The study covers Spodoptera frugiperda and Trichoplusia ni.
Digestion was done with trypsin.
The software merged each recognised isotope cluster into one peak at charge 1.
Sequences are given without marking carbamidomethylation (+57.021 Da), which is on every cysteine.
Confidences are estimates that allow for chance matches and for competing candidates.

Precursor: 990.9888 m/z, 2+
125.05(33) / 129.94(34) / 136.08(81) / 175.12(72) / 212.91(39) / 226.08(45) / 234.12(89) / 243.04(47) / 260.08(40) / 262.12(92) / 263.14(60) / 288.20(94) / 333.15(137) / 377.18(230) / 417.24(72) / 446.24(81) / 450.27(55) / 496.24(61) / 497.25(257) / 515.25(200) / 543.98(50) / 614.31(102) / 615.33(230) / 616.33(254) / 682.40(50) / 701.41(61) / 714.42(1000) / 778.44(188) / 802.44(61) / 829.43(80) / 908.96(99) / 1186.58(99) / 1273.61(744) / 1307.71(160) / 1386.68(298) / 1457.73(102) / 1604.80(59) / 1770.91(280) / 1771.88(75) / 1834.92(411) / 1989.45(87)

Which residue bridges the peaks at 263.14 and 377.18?
With a residue mass of 114.04, asparagine (N) matches the gap of 114.04.

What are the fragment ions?
714.42 [y6+] | 1273.61 [y11+] | 1386.68 [y12+] | 377.18 [b3+] | 333.15 [internal-NFA] | 1457.73 [y13+] | 1186.58 [y10+] | 288.20 [y2+] | 262.12 [internal-NF] | 234.12 [internal-NF-CO] | 136.08 [Y immonium] | 829.43 [y7+] | 417.24 [y3+] | 175.12 [y1+] | 263.14 [b2+] | 1604.80 [y14+]

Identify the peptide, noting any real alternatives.
YVNFALSNNEDPTVEIR (confidence 0.99)

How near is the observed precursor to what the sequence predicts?
The theoretical m/z is 990.9867, which gives an error of +2.1 ppm.

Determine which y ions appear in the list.
y1, y2, y3, y6, y7, y10, y11, y12, y13 and y14.

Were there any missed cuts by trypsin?
It has none.

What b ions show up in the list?
b2 and b3.